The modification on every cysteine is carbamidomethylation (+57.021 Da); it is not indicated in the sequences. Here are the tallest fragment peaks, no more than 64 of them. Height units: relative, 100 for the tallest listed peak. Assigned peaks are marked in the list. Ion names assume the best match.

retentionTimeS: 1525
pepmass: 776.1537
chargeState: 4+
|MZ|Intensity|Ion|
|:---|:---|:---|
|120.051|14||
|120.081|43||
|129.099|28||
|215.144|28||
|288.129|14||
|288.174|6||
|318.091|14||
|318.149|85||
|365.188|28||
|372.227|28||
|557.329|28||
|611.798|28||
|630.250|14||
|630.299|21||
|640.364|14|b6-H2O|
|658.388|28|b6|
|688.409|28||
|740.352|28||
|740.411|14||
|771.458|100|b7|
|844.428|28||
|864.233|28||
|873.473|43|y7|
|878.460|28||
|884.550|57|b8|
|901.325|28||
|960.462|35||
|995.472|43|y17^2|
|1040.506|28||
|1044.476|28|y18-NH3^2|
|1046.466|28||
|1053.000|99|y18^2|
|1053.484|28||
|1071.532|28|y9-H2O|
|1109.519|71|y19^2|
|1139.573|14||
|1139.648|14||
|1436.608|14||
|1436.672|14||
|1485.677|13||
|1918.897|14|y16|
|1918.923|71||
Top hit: ITTKDVLILDAPEEHHTVSEGENLVWR
Confidence: highly likely
Other contenders: n/a
Modified residues: none
Calculated mass: 3100.5829 Da
Bonds covered: 7 of 26
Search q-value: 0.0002

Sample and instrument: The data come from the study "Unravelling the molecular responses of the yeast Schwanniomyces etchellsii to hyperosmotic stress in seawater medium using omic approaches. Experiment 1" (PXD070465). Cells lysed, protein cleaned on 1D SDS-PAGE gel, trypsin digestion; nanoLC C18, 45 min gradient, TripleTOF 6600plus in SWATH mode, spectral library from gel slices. Digestion of the proteins employed trypsin. Instrument | TripleTOF 6600+.